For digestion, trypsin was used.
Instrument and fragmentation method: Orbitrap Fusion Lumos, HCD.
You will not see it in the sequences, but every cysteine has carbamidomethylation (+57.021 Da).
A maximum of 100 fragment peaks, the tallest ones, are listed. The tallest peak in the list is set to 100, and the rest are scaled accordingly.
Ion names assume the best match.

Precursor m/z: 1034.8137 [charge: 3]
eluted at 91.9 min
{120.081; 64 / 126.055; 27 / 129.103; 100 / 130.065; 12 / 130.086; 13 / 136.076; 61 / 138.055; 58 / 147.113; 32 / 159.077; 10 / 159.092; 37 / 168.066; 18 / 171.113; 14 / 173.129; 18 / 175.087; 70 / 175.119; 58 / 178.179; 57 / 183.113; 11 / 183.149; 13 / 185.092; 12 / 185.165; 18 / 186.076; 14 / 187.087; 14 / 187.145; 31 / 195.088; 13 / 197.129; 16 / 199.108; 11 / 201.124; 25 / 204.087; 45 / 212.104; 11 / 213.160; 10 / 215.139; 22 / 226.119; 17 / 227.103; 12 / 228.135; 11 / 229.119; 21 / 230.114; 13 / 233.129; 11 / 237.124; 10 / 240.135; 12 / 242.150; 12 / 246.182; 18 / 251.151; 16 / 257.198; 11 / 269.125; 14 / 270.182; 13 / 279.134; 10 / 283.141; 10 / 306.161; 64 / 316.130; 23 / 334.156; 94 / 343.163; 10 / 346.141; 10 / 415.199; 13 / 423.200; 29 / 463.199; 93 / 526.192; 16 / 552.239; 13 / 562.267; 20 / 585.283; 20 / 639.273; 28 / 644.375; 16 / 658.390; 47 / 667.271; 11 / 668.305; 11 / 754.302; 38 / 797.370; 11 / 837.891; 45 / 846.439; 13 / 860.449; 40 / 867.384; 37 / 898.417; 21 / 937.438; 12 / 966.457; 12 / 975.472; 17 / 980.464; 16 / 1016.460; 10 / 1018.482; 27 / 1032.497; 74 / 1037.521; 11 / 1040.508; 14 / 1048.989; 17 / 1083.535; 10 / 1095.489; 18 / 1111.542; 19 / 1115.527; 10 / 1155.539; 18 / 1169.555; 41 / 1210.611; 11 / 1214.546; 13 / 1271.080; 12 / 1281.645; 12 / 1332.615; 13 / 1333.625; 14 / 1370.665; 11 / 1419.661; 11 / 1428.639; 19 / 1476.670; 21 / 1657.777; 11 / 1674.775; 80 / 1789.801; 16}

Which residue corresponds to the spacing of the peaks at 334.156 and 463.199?
The two peaks differ by 129.043; this matches glutamate (E), residue mass 129.043.

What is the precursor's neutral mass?
Neutral mass: 3101.419 Da; formula: (m/z − 1.00728) × 3.

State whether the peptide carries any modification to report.
No.

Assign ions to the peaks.
m/z 175.119: y1 +R
m/z 658.390: y5
m/z 860.449: y7 +SD
m/z 975.472: y8 +D
m/z 1032.497: y9 +G
m/z 1169.555: y10 +H
m/z 585.283: y10^2+
m/z 1332.615: y11 +Y
m/z 1419.661: y12 +S
m/z 1476.670: y13 +G
m/z 1674.775: y15 +PT
m/z 837.891: y15^2+
m/z 1789.801: y16 +D
m/z 980.464: y18^2+ +GI
m/z 1048.989: y19^2+ +H
m/z 1214.546: y22^2+ +SDE
m/z 1271.080: y23^2+ +I
m/z 334.156: b2 +FW
m/z 463.199: b3 +E
m/z 562.267: b4 +V
m/z 1428.639: b12
m/z 306.161: a2
m/z 159.077: internal TG
m/z 171.113: internal GI
m/z 173.129: internal IS-CO
m/z 183.113: internal IS-H2O
m/z 185.165: internal VI-CO
m/z 195.088: internal HG
m/z 199.108: internal PT
m/z 201.124: internal IS
m/z 213.160: internal VI
m/z 229.119: internal EV
m/z 242.150: internal LQ
m/z 316.130: internal WE
m/z 343.163: internal PTGS
m/z 415.199: internal WEV
m/z 423.200: internal HGID
m/z 120.081: F immonium
m/z 136.076: Y immonium
m/z 159.092: W immonium
m/z 1333.625: y11 13C

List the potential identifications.
FWEVISDEHGIDPTGSYHGDSDLQLER, 0.99